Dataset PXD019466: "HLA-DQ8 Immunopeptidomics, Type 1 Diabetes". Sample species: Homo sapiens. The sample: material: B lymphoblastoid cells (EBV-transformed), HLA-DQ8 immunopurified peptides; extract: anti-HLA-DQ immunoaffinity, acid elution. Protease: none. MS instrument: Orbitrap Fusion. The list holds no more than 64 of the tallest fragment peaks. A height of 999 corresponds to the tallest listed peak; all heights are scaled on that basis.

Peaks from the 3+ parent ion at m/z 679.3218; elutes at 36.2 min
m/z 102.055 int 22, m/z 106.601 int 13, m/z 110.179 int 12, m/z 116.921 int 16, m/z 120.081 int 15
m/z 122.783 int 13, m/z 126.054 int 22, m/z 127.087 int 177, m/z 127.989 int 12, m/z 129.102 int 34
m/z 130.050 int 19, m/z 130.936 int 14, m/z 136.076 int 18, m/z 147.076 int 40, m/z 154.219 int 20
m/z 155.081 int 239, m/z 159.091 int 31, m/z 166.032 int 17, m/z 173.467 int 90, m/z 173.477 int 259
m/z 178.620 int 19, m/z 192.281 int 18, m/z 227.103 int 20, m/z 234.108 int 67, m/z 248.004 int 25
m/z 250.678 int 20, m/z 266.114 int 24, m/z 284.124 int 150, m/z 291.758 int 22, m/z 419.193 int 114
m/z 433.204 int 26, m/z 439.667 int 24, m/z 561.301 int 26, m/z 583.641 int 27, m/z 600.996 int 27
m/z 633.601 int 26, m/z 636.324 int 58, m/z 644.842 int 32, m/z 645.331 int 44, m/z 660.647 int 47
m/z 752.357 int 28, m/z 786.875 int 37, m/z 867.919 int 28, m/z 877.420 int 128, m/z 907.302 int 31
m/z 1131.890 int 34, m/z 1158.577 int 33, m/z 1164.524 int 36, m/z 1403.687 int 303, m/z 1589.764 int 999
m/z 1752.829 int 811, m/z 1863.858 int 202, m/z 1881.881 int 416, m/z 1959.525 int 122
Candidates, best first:
  GPEYWDQETRNVKAQSQ: 99%
Modifications: none
Explained intensity: 73%
Bond coverage: 8 of 16
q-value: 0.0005
Organism: Homo sapiens
Measured neutral mass: 2034.944 Da
Labelled peaks: 102.055 = imm(E); 127.087 = a2+; 130.050 = y1-NH3+; 136.076 = imm(Y); 147.076 = y1+; 155.081 = b2+; 159.091 = imm(W); 227.103 = internal PE; 234.108 = y2+; 266.114 = b3-H2O+; 284.124 = b3+; 433.204 = y4+; 561.301 = y5+; 636.324 = y11-NH3++; 786.875 = y13-NH3++; 867.919 = y14-H2O++; 1403.687 = y12+; 1589.764 = y13+; 1752.829 = y14+; 1863.858 = y15-H2O+; 1881.881 = y15+